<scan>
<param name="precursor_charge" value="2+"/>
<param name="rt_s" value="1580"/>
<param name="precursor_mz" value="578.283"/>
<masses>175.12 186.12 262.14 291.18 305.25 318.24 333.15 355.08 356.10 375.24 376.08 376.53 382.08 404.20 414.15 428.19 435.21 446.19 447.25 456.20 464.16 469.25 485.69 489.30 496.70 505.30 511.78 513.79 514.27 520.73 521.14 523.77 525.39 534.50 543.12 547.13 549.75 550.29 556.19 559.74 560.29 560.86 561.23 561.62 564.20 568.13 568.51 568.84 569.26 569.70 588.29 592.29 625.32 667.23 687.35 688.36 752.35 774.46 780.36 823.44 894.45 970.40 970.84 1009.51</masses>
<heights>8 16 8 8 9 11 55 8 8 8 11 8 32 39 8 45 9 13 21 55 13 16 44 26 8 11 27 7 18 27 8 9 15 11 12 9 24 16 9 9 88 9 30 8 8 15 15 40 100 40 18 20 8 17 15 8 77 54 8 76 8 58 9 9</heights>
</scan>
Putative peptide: DEHSVVLNDK
Certainty: 99%
Other candidates: none
Modifications: none
Elemental formula: C48H78N14O19
Share of listed intensity explained: 31%
Backbone bonds with an ion: 9 of 9
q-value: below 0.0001
Measured neutral mass: 1154.551 Da
Residues whose order the peaks leave open: none
Annotation:
| m/z | ion |
|---|---|
| 262.14 | y2 |
| 376.08 | y3 |
| 489.30 | y4 |
| 588.29 | y5 |
| 687.35 | y6 |
| 774.46 | y7 |
| 456.20 | y8²⁺ |
| 520.73 | y9²⁺ |
| 382.08 | b3 |
| 469.25 | b4 |
| 568.13 | b5 |
| 667.23 | b6 |
| 780.36 | b7 |
| 1009.51 | b9 |
| 550.29 | b5-H2O |
| 894.45 | b8 or y8-NH3 |
| 569.26 | precursor-H2O²⁺ |
| 688.36 | y6+i |

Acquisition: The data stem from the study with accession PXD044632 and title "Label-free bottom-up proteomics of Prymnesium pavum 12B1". This sample is of Prymnesium parvum origin. Experimental condition: strain: 12B1; material: lyophilized cell pellet; extract: tryptic peptides (urea/SDS lysate). The digesting enzyme was trypsin. Note that the data were acquired on Orbitrap Fusion with CID fragmentation. Fragment tolerance: 0.5 m/z.